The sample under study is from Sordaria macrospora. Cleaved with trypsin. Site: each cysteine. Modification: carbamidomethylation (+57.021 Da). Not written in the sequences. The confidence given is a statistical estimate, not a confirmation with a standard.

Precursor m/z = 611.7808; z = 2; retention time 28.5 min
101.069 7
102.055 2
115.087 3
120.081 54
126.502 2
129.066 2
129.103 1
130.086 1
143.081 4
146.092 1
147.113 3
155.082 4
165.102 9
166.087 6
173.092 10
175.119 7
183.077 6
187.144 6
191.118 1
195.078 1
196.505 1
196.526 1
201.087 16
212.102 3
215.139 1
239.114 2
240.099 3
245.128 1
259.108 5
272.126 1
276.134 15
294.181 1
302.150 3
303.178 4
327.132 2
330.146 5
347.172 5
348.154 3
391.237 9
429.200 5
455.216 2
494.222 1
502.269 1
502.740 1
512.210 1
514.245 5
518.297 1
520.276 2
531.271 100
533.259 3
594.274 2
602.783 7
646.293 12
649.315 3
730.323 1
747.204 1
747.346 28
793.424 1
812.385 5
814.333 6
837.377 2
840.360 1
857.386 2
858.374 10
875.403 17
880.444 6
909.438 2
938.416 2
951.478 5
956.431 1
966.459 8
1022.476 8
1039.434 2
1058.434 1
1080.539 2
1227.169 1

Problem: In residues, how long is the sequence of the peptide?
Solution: 10 residues long.

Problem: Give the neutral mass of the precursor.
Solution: With 1.00728 as the proton mass, (m/z − 1.00728) × 2 = 1221.547 Da.

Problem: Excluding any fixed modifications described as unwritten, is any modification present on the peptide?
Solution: No reportable modification.

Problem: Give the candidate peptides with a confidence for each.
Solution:
#1 EAFQTDPMQR (confident, 99%)

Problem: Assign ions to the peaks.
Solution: 102.055 is a1+ | 120.081 is imm F | 173.092 is a2+ | 175.119 is y1+ | 183.077 is b2-H2O+ | 201.087 is b2+ | 276.134 is int FQ | 303.178 is y2+ | 330.146 is b3-H2O+ | 347.172 is int AFQ | 348.154 is b3+ | 429.200 is y7-H2O++ | 502.740 is y8-H2O++ | 514.245 is y4-NH3+ | 531.271 is y4+ | 602.783 is precursor-H2O++ | 646.293 is y5+ | 730.323 is y6-NH3+ | 747.346 is y6+ | 857.386 is y7-H2O+ | 858.374 is y7-NH3+ | 875.403 is y7+ | 1022.476 is y8+

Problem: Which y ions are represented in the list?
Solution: y1, y2, y4, y5, y6, y7 and y8.

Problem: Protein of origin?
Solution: Polyketide synthase (SMACR_03130, A0A8S9A1B2), residues 470 to 479; the same sequence is also encoded elsewhere (other genes: 1).